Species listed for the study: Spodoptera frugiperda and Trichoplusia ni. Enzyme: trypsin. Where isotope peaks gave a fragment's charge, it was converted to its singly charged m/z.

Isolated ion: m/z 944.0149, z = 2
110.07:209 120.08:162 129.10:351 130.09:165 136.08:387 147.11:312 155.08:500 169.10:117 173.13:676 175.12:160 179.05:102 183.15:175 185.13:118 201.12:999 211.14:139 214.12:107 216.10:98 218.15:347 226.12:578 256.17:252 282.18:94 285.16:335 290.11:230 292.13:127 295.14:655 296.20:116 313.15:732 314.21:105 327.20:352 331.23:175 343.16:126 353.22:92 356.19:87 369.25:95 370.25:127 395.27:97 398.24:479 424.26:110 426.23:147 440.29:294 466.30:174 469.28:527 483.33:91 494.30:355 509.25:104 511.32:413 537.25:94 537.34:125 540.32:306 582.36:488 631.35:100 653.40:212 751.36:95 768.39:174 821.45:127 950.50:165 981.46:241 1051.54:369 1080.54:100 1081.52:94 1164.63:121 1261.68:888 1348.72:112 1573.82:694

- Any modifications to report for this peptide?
  No, none.

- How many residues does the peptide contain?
  The peptide has 18 residues.

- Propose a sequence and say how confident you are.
  SLLPGASPLTENNVYLAK
Probability: 0.99

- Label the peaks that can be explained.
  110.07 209 n/a
120.08 162 n/a
129.10 351 y1-H2O+
130.09 165 y1-NH3+
136.08 387 immonium Y
147.11 312 y1+
155.08 500 n/a
169.10 117 n/a
173.13 676 a2+
175.12 160 n/a
179.05 102 n/a
183.15 175 n/a
185.13 118 n/a
201.12 999 b2+
211.14 139 n/a
214.12 107 n/a
216.10 98 internal-GAS
218.15 347 y2+
226.12 578 internal-PGA
256.17 252 n/a
282.18 94 n/a
285.16 335 n/a
290.11 230 n/a
292.13 127 n/a
295.14 655 n/a
296.20 116 b3-H2O+
313.15 732 internal-PGAS
314.21 105 b3+
327.20 352 n/a
331.23 175 y3+
343.16 126 n/a
353.22 92 n/a
356.19 87 n/a
369.25 95 n/a
370.25 127 n/a
395.27 97 n/a
398.24 479 n/a
424.26 110 n/a
426.23 147 n/a
440.29 294 n/a
466.30 174 n/a
469.28 527 n/a
483.33 91 n/a
494.30 355 y4+
509.25 104 n/a
511.32 413 n/a
537.25 94 n/a
537.34 125 n/a
540.32 306 n/a
582.36 488 n/a
631.35 100 y11++
653.40 212 n/a
751.36 95 n/a
768.39 174 n/a
821.45 127 y7+
950.50 165 y8+
981.46 241 n/a
1051.54 369 y9+
1080.54 100 n/a
1081.52 94 n/a
1164.63 121 y10+
1261.68 888 y11+
1348.72 112 y12+
1573.82 694 y15+